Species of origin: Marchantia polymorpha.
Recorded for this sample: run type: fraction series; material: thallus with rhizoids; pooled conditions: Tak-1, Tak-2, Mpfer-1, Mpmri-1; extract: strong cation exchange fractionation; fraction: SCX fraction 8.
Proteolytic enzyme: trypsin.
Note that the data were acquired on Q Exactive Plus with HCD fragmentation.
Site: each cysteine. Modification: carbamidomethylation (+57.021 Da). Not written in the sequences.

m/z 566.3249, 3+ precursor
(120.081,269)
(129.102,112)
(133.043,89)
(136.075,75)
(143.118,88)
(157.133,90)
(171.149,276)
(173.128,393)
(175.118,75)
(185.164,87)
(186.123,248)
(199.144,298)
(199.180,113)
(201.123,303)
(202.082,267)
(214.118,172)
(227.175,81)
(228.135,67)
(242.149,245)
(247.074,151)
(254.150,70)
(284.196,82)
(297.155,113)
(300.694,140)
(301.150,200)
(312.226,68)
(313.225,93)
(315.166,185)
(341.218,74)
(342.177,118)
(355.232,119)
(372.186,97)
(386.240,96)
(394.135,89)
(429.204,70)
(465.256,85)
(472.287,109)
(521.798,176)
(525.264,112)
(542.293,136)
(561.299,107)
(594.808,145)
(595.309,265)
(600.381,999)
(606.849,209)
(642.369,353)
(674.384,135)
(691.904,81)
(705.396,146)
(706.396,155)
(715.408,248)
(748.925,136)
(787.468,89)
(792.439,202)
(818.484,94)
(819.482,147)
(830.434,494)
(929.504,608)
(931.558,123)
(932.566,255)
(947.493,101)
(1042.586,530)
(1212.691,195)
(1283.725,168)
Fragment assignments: 600.381 is y5, 300.694 is y5^2, 715.408 is y6, 830.434 is y7, 929.504 is y8, 465.256 is y8^2, 1042.586 is y9, 521.798 is y9^2, 1212.691 is y11, 606.849 is y11^2, 1283.725 is y12, 642.369 is y12^2, 691.904 is y13^2, 748.925 is y14^2, 792.439 is y15^2, 201.123 is b2, 315.166 is b3, 542.293 is b6, 129.102 is y1-18, 297.155 is b3-18, 525.264 is b6-17, 173.128 is a2, 186.123 is int. NV-28, 199.180 is int. II-28, 202.082 is int. SN, 214.118 is int. NV, 227.175 is int. II, 228.135 is int. VAG, 242.149 is int. AGI, 284.196 is int. GII, 301.150 is int. SNV, 341.218 is int. VAGI, 342.177 is int. NVAG, 355.232 is int. AGII, 372.186 is int. SNVA
Possible sequences:
#1 ISNVAGIIVDDPSLRK: near certain, 99%
Mods: none
Molecular formula: C74H129N21O24
Monoisotopic mass: 1695.9519 Da
Bonds covered: 11 of 15
Source protein: ACT domain-containing protein (AXG93_3491s1010, A0A176VPN1)
Organism: Marchantia polymorpha
Observed mass: 1695.953 Da